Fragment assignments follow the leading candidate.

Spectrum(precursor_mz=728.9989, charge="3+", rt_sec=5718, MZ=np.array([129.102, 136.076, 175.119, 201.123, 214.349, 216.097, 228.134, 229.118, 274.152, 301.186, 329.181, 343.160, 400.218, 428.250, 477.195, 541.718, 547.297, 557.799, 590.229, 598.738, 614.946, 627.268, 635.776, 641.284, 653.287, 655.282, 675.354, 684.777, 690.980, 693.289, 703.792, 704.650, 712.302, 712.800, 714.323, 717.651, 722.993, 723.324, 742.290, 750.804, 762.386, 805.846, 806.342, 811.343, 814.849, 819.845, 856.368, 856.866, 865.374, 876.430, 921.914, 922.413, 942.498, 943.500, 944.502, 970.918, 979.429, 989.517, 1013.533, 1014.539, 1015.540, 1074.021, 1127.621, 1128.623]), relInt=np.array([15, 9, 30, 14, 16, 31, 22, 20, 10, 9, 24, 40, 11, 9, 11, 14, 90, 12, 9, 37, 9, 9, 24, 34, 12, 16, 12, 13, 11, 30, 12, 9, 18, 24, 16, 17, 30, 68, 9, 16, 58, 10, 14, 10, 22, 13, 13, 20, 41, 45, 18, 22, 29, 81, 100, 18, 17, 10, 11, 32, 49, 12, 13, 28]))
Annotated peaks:
547.297 y4
723.324 precursor-NH3+++
762.386 y6
876.430 y7
865.374 y14++
343.160 b4
598.738 b11++
216.097 int. SQ
693.289 y11++
722.993 precursor-H2O+++
175.119 y1
712.800 b13++ isotope
228.134 b3
922.413 y15++ isotope
814.849 y13++
856.866 y14-NH3++
229.118 int. LD
970.918 y16-NH3++
712.302 b13++
921.914 y15++
979.429 y16++
655.282 b12++
750.804 y12++
541.718 b10++
806.342 y13-NH3++
201.123 int. LD-CO
819.845 b15++
684.777 y11-NH3++
856.368 y14-H2O++
653.287 y16+++
675.354 y5
703.792 b13-NH3++
690.980 y17+++
477.195 b9++
805.846 y13-H2O++
989.517 y8
274.152 y4++
590.229 b11-NH3++
742.290 y12-NH3++
Suggested sequence: GGLDLTKDDENINSQPFQR with a calcium ion in place of two protons (+37.947 Da) (unlocalised)
Probability correct: 0.90

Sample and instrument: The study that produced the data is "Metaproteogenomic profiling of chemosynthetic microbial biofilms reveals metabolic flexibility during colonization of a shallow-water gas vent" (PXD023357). Experimental condition: organism: microbial mat metagenome (Epsilon- and Gammaproteobacteria); material: filamentous microbial biofilm; setting: shallow-water marine gas vent, about 3 m depth; extract: total protein, Laemmli buffer and urea, in-gel trypsin digest; method: label-free nanoLC-MS/MS, C18, Q Exactive HF, data-dependent acquisition. The proteins had been digested by trypsin.